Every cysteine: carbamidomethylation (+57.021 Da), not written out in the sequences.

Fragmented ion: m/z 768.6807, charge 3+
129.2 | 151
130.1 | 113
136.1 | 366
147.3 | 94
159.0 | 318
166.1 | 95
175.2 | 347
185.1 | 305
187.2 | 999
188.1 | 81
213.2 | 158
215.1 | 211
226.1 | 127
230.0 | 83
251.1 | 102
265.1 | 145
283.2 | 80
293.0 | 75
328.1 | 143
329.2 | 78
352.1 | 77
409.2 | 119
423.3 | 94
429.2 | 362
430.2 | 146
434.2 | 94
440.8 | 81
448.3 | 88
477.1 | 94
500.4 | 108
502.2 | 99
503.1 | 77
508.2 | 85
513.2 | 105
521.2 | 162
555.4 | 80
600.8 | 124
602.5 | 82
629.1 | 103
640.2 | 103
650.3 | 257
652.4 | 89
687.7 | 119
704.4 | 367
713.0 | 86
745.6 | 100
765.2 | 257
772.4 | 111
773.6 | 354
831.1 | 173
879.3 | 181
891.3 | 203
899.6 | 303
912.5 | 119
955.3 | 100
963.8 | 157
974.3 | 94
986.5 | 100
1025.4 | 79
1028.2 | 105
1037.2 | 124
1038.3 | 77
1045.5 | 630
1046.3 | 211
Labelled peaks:
* 175.2 = y1
* 434.2 = y4
* 521.2 = y5
* 650.3 = y6
* 879.3 = y8
* 773.6 = y14^2
* 831.1 = y15^2
* 899.6 = y16^2
* 963.8 = y17^2
* 1045.5 = y18^2
* 215.1 = b2
* 704.4 = b12-18^2
* 187.2 = a2
* 986.5 = a8
* 136.1 = immonium Y
* 159.0 = immonium W
Ranking:
1. TIYEHDRVPAGWNDESGSDR, 99%
Mods: none
Formula: C97H142N30O36
Share of listed intensity explained: 47%
Species: Mycolicibacterium smegmatis
Observed mass: 2303.020 Da
Order taken from the database: T1-I2, R7-W12, N13-D14, G17-D19

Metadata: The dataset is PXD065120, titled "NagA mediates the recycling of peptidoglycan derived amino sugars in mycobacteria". The sample material stems from Mycolicibacterium smegmatis. The sample was digested using trypsin. These spectra were measured on Orbitrap Fusion. MS2 resolution: low (0.5 m/z tolerance).